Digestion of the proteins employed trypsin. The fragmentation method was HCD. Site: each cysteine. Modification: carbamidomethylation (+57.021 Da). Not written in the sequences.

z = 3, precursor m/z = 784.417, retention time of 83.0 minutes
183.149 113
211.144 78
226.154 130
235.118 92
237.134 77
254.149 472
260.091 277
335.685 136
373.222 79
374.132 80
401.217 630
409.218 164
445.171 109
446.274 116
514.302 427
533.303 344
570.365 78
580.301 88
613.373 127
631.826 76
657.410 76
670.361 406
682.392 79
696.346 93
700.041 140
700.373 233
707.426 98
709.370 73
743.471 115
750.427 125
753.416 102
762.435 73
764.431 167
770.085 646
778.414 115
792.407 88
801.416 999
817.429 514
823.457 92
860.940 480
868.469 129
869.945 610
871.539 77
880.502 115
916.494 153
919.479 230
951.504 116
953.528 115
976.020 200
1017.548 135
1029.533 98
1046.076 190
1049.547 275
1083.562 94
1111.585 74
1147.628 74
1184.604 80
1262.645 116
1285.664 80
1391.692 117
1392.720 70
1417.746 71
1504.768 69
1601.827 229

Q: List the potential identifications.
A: [+43.0058]-PLFLVHPIEGSTTVFHSLASR
Reliability: high
Not ruled out: none in contention

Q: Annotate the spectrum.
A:
801.416 → y15++
401.217 → b3
869.945 → y16++
817.429 → y7
860.940 → y16-H2O++
254.149 → b2
514.302 → b4
670.361 → y6
533.303 → y5
1049.547 → y19++
700.373 → y19+++ M+1
919.479 → y17++
1601.827 → y15
976.020 → y18++
409.218 → y7++
916.494 → y8
700.041 → y19+++
335.685 → y6++
1017.548 → y9
226.154 → a2
613.373 → b5
750.427 → b6
1391.692 → y13
1262.645 → y12
446.274 → y4
778.414 → precursor-H2O+++
183.149 → internal PI-CO
696.346 → y13++
235.118 → internal HP
792.407 → y15-H2O++
373.222 → a3
211.144 → internal PI
237.134 → internal VH
631.826 → y12++
709.370 → b13-H2O++
1417.746 → b13-H2O
1504.768 → y14